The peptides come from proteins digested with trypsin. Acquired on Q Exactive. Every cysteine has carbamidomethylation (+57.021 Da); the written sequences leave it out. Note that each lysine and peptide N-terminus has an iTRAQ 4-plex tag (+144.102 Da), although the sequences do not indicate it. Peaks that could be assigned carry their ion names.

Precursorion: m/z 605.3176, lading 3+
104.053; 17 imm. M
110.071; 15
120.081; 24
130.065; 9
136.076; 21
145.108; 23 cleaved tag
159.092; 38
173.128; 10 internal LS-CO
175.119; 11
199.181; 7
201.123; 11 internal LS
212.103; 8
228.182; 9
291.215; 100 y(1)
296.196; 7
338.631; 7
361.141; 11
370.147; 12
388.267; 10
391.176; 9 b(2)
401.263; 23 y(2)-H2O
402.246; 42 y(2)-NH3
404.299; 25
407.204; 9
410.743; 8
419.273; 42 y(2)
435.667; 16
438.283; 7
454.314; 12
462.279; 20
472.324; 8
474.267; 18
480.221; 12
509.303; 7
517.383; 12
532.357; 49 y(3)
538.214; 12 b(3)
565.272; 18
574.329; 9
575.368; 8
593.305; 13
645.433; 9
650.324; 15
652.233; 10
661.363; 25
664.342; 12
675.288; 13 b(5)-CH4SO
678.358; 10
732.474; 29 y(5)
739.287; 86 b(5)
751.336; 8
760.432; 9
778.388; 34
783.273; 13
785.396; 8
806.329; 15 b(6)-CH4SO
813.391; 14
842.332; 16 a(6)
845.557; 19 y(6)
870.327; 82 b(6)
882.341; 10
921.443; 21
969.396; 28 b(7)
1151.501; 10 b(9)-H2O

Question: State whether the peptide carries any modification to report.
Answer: Yes. To be listed: oxidation on M3.

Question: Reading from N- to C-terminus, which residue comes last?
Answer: Lysine (K).

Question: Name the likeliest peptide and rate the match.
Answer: {"MDM[Oxidation]SNMVLSLIQK": "90%", "M[Oxidation]DMSNMVLSLIQK": "5%"}
The fragments leave the site open.

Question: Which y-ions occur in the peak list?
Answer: y1, y2, y3, y5 and y6.

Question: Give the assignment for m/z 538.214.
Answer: mz=538.214; ion=b(3); description=the first 3 residues (MDM), charge 1+

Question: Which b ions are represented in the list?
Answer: b2, b3, b5, b6 and b7.